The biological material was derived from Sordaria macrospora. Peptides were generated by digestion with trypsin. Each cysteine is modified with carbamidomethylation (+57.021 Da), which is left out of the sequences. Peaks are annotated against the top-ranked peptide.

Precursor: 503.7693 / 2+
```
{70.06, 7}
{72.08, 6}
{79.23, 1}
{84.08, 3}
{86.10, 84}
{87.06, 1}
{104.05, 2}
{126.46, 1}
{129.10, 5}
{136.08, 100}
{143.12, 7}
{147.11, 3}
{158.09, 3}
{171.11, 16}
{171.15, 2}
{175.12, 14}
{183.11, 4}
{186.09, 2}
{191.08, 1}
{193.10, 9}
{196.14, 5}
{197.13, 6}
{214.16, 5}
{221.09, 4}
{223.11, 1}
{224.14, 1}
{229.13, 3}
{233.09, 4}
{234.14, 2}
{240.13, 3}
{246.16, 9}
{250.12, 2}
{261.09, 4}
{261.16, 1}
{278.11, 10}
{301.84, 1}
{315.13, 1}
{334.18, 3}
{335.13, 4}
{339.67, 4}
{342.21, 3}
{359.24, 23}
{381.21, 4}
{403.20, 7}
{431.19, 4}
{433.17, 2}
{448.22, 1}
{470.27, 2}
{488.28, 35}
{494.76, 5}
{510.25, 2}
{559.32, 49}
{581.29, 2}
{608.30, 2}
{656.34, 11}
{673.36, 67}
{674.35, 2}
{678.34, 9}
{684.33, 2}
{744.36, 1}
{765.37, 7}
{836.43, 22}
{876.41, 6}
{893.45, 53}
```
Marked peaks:
136.08 Y immonium
86.10 L/I immonium
673.36 y6
893.45 y8
559.32 y5
488.28 y4
359.24 y3
836.43 y7
171.11 b2
175.12 y1
656.34 y6-NH3
278.11 internal YN
246.16 y2
193.10 internal GY-CO
143.12 a2
431.19 b4-NH3
335.13 internal GYN
221.09 internal GY
229.13 y2-NH3
334.18 b3
342.21 y3-NH3
158.09 y1-NH3
186.09 internal NA
250.12 internal YN-CO
470.27 y4-H2O
87.06 N immonium
744.36 b7-NH3
448.22 b4
315.13 internal NAE
Best candidate: LGYNAELAR, 99%
Mods: none | Molecular formula: C44H71N13O14 | Monoisotopic mass: 1005.5243 Da | Error: -0.3 ppm | Intensity explained: 82% | Cleavages seen: 8 of 8 | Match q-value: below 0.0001 | Species: Sordaria macrospora | Order taken from the database: none